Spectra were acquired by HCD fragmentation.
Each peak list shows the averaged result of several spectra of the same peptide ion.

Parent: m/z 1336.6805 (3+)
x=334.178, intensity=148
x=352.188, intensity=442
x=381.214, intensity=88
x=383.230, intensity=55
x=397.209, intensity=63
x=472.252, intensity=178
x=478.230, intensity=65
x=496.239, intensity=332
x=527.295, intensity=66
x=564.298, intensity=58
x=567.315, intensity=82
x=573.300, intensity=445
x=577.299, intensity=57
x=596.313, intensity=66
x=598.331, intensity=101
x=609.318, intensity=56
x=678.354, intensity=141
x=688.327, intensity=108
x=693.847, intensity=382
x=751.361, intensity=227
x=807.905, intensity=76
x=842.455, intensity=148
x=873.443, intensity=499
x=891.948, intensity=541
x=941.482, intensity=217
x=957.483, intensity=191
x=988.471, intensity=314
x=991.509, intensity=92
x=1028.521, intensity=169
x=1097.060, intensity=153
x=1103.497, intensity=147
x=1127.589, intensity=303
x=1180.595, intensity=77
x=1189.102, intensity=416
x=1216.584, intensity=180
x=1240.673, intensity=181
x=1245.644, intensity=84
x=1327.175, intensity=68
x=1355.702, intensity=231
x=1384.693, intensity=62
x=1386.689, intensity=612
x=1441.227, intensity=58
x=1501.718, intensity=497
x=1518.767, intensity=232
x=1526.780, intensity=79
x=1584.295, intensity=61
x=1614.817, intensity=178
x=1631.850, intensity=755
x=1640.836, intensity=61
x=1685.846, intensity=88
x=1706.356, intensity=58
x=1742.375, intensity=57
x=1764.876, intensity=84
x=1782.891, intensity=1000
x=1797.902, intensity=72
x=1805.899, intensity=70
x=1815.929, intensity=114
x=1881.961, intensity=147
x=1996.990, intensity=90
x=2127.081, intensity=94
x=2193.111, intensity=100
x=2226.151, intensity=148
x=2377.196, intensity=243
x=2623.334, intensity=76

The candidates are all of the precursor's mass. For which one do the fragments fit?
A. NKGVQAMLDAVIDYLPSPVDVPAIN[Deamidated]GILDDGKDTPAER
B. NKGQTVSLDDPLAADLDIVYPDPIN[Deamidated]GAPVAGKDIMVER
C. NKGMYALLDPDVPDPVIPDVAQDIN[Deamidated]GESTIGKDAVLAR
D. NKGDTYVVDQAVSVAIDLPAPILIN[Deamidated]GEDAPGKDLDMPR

A fits best. In terms of matched b and y ions, the counts are 41 for A, 4 for B, 2 for C and 2 for D.

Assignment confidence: firm, 99%
Fragment ions:
- internal PSPV, 381.214
- internal PAIN[Deamidated], 397.209
- y4, 472.252
- internal PSPVD, 496.239
- b5, 527.295
- b11^2, 564.298
- internal PAIN[Deamidated]GI, 567.315
- y5, 573.300
- b6, 598.331
- b13^2, 678.354
- y6, 688.327
- y13^2, 693.847
- y14^2, 751.361
- y15^2, 807.905
- b8, 842.455
- y8, 873.443
- y17^2, 891.948
- y18^2, 941.482
- b9, 957.483
- y9, 988.471
- b10, 1028.521
- y21^2, 1097.060
- y10, 1103.497
- b11, 1127.589
- y23-NH3^2, 1180.595
- y23^2, 1189.102
- y11, 1216.584
- b12, 1240.673
- y24^2, 1245.644
- y25^2, 1327.175
- b13, 1355.702
- y26^2, 1384.693
- y13, 1386.689
- y27^2, 1441.227
- y14, 1501.718
- b14, 1518.767
- b15, 1631.850
- y16, 1685.846
- y17-H2O, 1764.876
- y17, 1782.891
- b17, 1815.929
- y18, 1881.961
- y19, 1996.990
- b20, 2127.081
- y21, 2193.111
- b21, 2226.151
- y23, 2377.196